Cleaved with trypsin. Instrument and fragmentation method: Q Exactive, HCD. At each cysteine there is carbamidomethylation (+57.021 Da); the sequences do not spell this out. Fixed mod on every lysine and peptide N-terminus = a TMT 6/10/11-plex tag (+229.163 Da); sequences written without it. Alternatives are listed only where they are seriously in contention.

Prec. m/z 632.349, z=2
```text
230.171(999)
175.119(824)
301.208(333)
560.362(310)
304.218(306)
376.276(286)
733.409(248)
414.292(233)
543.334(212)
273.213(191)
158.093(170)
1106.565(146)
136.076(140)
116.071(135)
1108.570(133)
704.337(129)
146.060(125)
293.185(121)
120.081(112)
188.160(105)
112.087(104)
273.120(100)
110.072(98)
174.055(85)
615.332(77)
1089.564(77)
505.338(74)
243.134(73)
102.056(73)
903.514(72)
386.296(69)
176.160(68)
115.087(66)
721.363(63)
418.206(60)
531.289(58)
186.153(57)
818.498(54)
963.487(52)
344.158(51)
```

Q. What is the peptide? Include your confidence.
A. ALEW(kyn)LGADR, 0.90

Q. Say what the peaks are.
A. 175.12 -> y1, 418.21 -> y4, 531.29 -> y5, 721.36 -> y6, 963.49 -> y8, 301.21 -> b1, 414.29 -> b2, 543.33 -> b3, 733.41 -> b4, 903.51 -> b6, 158.09 -> y1-NH3, 273.12 -> y2-NH3, 344.16 -> y3-NH3, 704.34 -> y6-NH3, 273.21 -> a1, 386.30 -> a2, 243.13 -> int LE, 102.06 -> immonium E, 112.09 -> immonium R-NH3, 230.17 -> tag ion

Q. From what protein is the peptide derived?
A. Serine/threonine-protein kinase mTOR (Mtor, Q9JLN9), residues 152 to 160.

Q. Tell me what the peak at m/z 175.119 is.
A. Assignment for m/z 175.119: y1, i.e. the last residue (R), charge 1+.

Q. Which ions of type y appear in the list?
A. y1, y4, y5, y6 and y8.

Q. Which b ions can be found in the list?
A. b1, b2, b3, b4 and b6.